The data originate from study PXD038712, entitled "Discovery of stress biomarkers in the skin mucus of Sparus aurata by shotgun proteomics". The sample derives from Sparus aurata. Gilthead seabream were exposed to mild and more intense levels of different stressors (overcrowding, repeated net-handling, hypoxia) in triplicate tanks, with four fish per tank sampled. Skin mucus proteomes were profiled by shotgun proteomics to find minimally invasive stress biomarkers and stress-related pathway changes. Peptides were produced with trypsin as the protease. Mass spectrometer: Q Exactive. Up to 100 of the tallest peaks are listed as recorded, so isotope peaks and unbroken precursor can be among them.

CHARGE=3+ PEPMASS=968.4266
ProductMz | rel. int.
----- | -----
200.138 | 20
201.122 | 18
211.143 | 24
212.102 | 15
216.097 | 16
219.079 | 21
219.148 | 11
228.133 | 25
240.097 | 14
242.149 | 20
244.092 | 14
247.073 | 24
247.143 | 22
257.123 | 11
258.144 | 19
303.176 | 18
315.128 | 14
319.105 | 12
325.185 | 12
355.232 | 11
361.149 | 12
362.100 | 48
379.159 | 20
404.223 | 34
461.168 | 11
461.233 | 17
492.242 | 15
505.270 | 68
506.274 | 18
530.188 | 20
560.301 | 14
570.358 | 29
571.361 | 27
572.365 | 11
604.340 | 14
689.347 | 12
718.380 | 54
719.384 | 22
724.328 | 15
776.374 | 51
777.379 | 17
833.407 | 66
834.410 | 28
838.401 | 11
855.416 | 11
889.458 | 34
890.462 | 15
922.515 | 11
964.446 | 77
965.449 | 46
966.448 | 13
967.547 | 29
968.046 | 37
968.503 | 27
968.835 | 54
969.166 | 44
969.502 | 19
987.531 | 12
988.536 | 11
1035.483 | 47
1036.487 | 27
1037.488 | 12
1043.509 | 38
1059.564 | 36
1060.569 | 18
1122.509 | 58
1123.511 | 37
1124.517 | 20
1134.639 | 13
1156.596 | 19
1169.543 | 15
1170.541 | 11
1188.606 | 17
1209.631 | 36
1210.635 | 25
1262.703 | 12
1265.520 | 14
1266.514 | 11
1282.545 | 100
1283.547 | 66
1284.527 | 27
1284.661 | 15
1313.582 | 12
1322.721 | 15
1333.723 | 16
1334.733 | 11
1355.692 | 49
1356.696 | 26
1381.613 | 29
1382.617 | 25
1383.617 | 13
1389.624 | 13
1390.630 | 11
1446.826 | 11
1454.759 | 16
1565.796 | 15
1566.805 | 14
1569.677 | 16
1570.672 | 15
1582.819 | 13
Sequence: DMDVSVYDFEEEQQEGLLSEVNAEK
Certainty: highly likely
Elemental formula: C123H187N29O50S
Precursor error: -4.2 ppm
Bonds covered: 10 of 24
Source protein: Transcriptional repressor CTCF (CTCF, A0A671XMZ4)
Position in protein: 336-360
Species: Sparus aurata
Neutral mass: 2902.258 Da
Stretches of unproven order: D1-M2, S5-Q14, G16-L17, N22-K25
Peak annotations: 219.079 [a2], 247.073 [b2], 258.144 [y2-H2O], 362.100 [b3], 461.168 [b4], 461.233 [y4], 530.188 [b5-H2O], 560.301 [y5], 689.347 [y6], 776.374 [y7], 777.379 [y7 isotope], 889.458 [y8], 890.462 [y8 isotope], 1059.564 [y10], 1060.569 [y10 isotope], 1169.543 [y20-H2O++], 1188.606 [y11]